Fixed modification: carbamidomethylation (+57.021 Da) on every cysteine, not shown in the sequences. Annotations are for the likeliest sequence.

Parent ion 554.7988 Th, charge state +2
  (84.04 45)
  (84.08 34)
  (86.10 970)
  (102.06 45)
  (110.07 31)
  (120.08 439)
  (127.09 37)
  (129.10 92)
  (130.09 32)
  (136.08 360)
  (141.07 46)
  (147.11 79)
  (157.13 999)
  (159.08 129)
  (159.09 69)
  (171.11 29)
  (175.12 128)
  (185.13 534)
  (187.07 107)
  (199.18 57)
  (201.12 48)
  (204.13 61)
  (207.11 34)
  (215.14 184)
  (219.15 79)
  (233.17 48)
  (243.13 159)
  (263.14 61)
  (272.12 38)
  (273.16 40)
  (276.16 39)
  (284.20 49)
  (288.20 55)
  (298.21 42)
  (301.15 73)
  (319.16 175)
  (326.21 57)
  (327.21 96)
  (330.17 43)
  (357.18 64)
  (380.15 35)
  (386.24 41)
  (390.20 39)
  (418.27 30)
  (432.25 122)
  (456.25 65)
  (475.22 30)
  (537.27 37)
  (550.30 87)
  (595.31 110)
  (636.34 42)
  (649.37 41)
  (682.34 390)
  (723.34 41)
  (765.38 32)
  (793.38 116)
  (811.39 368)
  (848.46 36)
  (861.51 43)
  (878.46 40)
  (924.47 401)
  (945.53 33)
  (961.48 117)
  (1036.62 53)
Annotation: 84.04: imm. E-H2O, 84.08: imm. K-NH3, 86.10: imm. L/I, 102.06: imm. E, 129.10: y1-H2O, 130.09: y1-NH3, 136.08: imm. Y, 147.11: y1, 157.13: a2, 185.13: b2, 204.13: y2, 215.14: int. IE-CO, 243.13: int. IE, 298.21: b3, 301.15: y3-H2O, 319.16: y3, 330.17: int. IES, 380.15: int. ESY, 432.25: y4, 595.31: y5, 682.34: y6, 793.38: y7-H2O, 811.39: y7, 924.47: y8
Proposed peptide: AIIESYLS(+27.99)GK (high, 90%)
Modified residues: formylation on S8 | Monoisotopic mass: 1107.5812 Da | Precursor mass error: +1.7 ppm | Matched intensity: 68% | Cleavages seen: 8 of 9 | Protein match: Formate dehydrogenase (SMACR_02657, A0A8S9A2M9) | Taxon: Sordaria macrospora | Precursor neutral mass: 1107.583 Da

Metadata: Sample from Sordaria macrospora. Sample details: material: mycelium; medium: Sordaria Westergaard's medium with 50 nM biotin and 40 mg/L arginine; time: 4 days growth; treatment: biotin boost 10 µM, 30 min; extract: biotin affinity purification (Strep-Tactin). The peptides come from proteins digested with trypsin. The instrument used was Q Exactive HF. Note that fragments of known charge are reported as if singly charged.